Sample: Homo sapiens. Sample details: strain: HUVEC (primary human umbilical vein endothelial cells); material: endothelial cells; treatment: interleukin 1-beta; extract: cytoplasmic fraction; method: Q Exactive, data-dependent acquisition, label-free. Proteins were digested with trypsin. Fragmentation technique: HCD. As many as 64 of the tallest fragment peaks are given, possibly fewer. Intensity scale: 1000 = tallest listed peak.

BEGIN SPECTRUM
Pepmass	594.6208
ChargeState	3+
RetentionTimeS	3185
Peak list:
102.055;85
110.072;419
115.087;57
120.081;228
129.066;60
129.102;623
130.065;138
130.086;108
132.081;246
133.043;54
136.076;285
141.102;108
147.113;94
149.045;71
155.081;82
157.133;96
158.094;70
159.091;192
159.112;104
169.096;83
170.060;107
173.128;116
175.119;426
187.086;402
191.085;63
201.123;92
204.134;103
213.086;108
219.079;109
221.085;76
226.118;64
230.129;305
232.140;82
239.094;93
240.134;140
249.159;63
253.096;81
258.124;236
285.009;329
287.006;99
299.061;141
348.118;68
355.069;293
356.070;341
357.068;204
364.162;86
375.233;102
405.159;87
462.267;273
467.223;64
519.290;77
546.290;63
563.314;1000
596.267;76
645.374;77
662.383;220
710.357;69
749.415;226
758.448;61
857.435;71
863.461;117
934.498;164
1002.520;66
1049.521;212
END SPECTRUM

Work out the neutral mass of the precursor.
The value is 1780.841 Da, the product of (m/z − 1.00728) and 3.

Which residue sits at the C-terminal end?
That is arginine (R).

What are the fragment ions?
102.055,Imm-E
158.094,y1-NH3
159.091,Imm-W
175.119,y1
230.129,a2
258.124,b2
375.233,y3
405.159,b3
462.267,y4
546.290,y5-NH3
563.314,y5
662.383,y6
749.415,y7
863.461,y8
934.498,y9
1049.521,y10

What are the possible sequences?
AWM[Oxidation]AEKDANSVTSSLR 0.99